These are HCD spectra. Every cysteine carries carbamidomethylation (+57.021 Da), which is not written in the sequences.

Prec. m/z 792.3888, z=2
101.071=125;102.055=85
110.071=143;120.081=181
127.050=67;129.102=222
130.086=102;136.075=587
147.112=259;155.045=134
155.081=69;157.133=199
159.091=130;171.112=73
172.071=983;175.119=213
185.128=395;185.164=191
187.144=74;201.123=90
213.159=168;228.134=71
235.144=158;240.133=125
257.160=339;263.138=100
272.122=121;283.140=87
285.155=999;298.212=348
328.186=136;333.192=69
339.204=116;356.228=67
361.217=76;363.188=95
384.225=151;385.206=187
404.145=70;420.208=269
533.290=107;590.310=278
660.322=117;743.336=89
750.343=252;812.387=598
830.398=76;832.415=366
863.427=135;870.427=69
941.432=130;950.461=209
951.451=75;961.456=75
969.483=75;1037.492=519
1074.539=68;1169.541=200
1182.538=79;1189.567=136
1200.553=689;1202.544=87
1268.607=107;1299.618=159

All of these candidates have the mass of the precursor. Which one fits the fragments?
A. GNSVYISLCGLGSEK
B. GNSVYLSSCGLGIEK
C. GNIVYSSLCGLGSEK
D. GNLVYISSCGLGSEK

GNIVYSSLCGLGSEK (C). Matched ions (b and y): 9 for A, 4 for B, 14 for C and 12 for D.

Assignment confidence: 0.99
Matched peaks: [(147.112, "y(1)"), (363.188, "y(3)"), (420.208, "y(4)"), (533.290, "y(5)"), (590.310, "y(6)"), (750.343, "y(7)"), (863.427, "y(8)"), (950.461, "y(9)"), (1037.492, "y(10)"), (1200.553, "y(11)"), (1299.618, "y(12)"), (172.071, "b(2)"), (285.155, "b(3)"), (384.225, "b(4)"), (129.102, "y(1)-H2O"), (130.086, "y(1)-NH3"), (1182.538, "y(11)-H2O"), (155.045, "b(2)-NH3"), (257.160, "a(3)"), (356.228, "a(4)"), (171.112, "GL internal"), (185.164, "IV-CO internal"), (201.123, "SL internal"), (213.159, "IV internal"), (228.134, "NI internal"), (235.144, "VY-CO internal"), (263.138, "VY internal"), (102.055, "Imm-E"), (136.075, "Imm-Y")]